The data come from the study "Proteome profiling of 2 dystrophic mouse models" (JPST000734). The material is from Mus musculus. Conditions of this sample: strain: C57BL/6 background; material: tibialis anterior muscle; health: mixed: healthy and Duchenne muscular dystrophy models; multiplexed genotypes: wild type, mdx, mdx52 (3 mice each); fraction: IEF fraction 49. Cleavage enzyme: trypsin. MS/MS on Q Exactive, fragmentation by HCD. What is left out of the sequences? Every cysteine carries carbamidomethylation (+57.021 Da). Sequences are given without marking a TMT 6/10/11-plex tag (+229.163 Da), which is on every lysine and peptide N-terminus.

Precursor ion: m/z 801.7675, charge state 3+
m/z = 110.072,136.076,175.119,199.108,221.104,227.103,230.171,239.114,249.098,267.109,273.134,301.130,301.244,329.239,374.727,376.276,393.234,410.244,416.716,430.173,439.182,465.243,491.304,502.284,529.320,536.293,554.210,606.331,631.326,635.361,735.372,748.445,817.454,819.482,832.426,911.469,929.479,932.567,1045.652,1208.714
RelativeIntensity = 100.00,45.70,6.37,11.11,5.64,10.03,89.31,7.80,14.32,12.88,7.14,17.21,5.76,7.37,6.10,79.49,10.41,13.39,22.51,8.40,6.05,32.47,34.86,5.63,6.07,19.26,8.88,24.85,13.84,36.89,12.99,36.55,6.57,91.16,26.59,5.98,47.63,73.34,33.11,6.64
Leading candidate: YE(me)VLALLYHEPPEDDK, 0.90
Modified residues: methylation on E2 | Molecular formula: C106[13C]8H173N21[15N]2O33 | Calculated mass: 2402.2775 Da | Error: +1.3 ppm | Backbone bonds with an ion: 14 of 15 | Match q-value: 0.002 | Precursor neutral mass: 2402.281 Da | Residues whose order the peaks leave open: H9-E10
Identified fragments:
ion	m/z
y1 +K	376.276
y2 +D	491.304
y3 +D	606.331
y4 +E	735.372
y5 +P	832.426
y5(2+)	416.716
y6 +P	929.479
y6(2+)	465.243
b1 +Y	393.234
b2 +E(me)	536.293
b3 +V	635.361
b4 +L	748.445
b5 +A	819.482
b6 +L	932.567
b7 +L	1045.652
b8 +Y	1208.714
y6-H2O	911.469
EP-CO internal	199.108
EP internal	227.103
HE-CO internal	239.114
HE-H2O internal	249.098
HE internal	267.109
YH-CO internal	273.134
YH internal	301.130
YHE internal	430.173
PPED internal	439.182
PPEDD internal	554.210
Imm-H	110.072
Imm-Y	136.076
tag ion	230.171